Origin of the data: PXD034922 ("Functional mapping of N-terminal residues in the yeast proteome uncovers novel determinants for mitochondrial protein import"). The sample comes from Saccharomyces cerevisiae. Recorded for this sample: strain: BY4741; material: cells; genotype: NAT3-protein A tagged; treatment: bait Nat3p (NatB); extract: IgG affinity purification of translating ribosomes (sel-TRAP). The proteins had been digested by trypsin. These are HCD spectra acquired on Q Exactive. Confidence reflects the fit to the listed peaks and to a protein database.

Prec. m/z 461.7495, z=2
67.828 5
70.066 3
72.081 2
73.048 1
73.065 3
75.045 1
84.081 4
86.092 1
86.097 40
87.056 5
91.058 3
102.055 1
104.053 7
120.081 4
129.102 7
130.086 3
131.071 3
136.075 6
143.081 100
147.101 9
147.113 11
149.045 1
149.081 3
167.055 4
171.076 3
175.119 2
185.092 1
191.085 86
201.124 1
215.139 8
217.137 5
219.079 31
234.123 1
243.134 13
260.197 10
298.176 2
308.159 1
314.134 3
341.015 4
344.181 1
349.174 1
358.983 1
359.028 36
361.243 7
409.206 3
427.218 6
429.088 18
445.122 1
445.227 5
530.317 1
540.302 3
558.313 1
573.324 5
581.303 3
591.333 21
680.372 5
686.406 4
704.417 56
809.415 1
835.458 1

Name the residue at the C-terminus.
K, lysine.

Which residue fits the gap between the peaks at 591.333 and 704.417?
The gap is 113.084, which matches leucine or isoleucine (L/I), residue mass 113.084.

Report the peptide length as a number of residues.
Residues: 8.

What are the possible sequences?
{"SMLETTLK": "99%"}

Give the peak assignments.
147.113 y1+ +K; 260.197 y2+ +L; 361.243 y3+ +T; 591.333 y5+ +ET; 704.417 y6+ +L; 835.458 y7+ +M; 219.079 b2+ +SM; 129.102 y1-H2O+; 130.086 y1-NH3+; 573.324 y5-H2O+; 686.406 y6-H2O+; 191.085 a2+; 215.139 internal-TL; 243.134 internal-LE; 344.181 internal-LET; 445.227 internal-LETT; 84.081 immonium K-NH3; 86.097 immonium L/I; 102.055 immonium E; 104.053 immonium M

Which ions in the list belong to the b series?
b2.

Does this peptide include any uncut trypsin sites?
No site was missed.